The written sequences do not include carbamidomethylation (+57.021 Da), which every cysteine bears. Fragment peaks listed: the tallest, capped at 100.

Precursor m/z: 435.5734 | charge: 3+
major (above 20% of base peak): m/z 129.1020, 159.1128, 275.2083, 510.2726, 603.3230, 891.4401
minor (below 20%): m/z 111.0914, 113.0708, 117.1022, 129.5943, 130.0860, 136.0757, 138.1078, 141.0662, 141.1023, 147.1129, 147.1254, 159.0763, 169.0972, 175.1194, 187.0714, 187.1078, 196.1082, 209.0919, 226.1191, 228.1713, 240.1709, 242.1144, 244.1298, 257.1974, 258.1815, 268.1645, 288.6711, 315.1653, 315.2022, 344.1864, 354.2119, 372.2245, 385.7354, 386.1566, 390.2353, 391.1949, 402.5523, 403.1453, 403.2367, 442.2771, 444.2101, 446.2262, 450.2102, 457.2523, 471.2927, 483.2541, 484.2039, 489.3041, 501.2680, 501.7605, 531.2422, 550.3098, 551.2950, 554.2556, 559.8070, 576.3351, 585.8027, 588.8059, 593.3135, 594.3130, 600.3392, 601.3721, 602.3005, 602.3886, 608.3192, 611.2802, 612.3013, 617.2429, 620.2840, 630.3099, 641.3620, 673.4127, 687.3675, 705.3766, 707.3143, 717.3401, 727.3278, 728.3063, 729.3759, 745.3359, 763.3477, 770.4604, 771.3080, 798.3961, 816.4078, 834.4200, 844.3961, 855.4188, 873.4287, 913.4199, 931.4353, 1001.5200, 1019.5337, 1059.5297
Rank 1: VSVKGEESVDKK
Confidence: almost certain
Close rivals: none found
PTMs: none; Molecular formula: C55H97N15O21; Matched intensity: 72%; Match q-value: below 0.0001; Protein match: Uncharacterized protein (KIW84_074098, A0A9D4VSV0); Protein's organism: Pisum sativum; Order not fixed by the main ion series: none
Peak identities:
- 147.11: y1
- 275.21: y2
- 138.11: y2^2
- 390.24: y3
- 489.30: y4
- 576.34: y5
- 288.67: y5^2
- 705.38: y6
- 834.42: y7
- 891.44: y8
- 446.23: y8^2
- 1019.53: y9
- 510.27: y9^2
- 559.81: y10^2
- 603.32: y11^2
- 402.55: y11^3
- 187.11: b2
- 471.29: b5
- 600.34: b6
- 729.38: b7
- 816.41: b8
- 129.10: y1-H2O
- 130.09: y1-NH3
- 257.20: y2-H2O
- 129.59: y2-NH3^2
- 372.22: y3-H2O
- 687.37: y6-H2O
- 344.19: y6-H2O^2
- 873.43: y8-H2O
- 1001.52: y9-H2O
- 501.27: y9-H2O^2
- 501.76: y9-NH3^2
- 551.30: y10-NH3^2
- 594.31: y11-H2O^2
- 169.10: b2-H2O
- 268.16: b3-H2O
- 798.40: b8-H2O
- 159.11: a2
- 258.18: a3
- 159.08: internal-GE-CO
- 187.07: internal-GE
- 228.17: internal-VK
- 244.13: internal-DK
- 315.17: internal-KGE
- 315.20: internal-SVK
- 403.15: internal-GEES
- 444.21: internal-KGEE

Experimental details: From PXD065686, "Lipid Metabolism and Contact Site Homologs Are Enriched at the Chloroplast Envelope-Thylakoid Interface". The biological material was derived from Lathyrus oleraceus. The study asks how lipids move from the chloroplast envelope to the thylakoid membrane, testing for direct membrane contacts. Pea chloroplast membranes were split into inner envelope and thylakoid fractions and then separated on continuous sucrose gradients. Serial gradient fractions were profiled by proteomics to find proteins enriched in an intermediate-density membrane population. Sample conditions: material: chloroplast membrane fraction; extract: sucrose gradient membrane fraction, in-gel tryptic digest. Protein cleavage by trypsin. Measured on Orbitrap Eclipse.